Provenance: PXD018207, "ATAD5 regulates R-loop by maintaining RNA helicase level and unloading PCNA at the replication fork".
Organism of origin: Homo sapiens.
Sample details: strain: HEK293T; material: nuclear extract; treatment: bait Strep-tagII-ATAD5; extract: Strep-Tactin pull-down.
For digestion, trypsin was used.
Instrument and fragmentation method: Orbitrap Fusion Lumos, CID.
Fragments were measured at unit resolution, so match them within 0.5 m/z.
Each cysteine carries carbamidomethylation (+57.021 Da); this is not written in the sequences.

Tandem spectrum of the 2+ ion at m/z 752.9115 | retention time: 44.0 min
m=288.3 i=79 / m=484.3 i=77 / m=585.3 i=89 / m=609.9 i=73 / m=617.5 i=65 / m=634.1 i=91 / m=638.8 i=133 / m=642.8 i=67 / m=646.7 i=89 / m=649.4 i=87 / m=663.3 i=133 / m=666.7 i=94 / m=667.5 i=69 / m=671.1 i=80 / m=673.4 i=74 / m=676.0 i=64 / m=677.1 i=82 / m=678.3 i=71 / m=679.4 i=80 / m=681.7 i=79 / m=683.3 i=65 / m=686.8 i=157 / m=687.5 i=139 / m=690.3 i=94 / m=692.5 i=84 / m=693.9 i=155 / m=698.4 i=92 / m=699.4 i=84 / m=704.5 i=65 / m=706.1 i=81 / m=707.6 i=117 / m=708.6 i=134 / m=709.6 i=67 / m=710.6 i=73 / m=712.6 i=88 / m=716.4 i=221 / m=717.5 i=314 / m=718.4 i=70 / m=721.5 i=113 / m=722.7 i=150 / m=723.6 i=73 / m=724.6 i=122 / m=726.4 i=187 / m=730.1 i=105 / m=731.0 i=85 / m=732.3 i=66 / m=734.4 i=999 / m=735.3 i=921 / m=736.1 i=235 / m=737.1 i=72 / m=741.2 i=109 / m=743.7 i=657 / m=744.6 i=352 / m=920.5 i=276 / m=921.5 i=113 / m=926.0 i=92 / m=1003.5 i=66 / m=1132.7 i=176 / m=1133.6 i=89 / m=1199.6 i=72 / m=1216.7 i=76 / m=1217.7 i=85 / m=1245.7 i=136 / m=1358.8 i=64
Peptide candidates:
1. RDFLMSGLPDLLK, very high
Elemental formula: C68H113N17O19S
Precursor mass error: -2.3 ppm
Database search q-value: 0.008
From protein: ATPase family AAA domain-containing protein 5 (ATAD5, Q96QE3)
Organism: Homo sapiens
Order taken from the database: R1-D2, F3-M5, S6-G7, P9-D10
Fragment ions:
* 585.3 = y5
* 698.4 = y6
* 617.5 = y11++
* 663.3 = b5
* 920.5 = b8
* 1132.7 = b10
* 1245.7 = b11
* 1358.8 = b12
* 1216.7 = y11-NH3
* 732.3 = b6-H2O
* 1217.7 = a11
* 743.7 = parent-H2O++
* 921.5 = b8 M+1
* 1133.6 = b10 M+1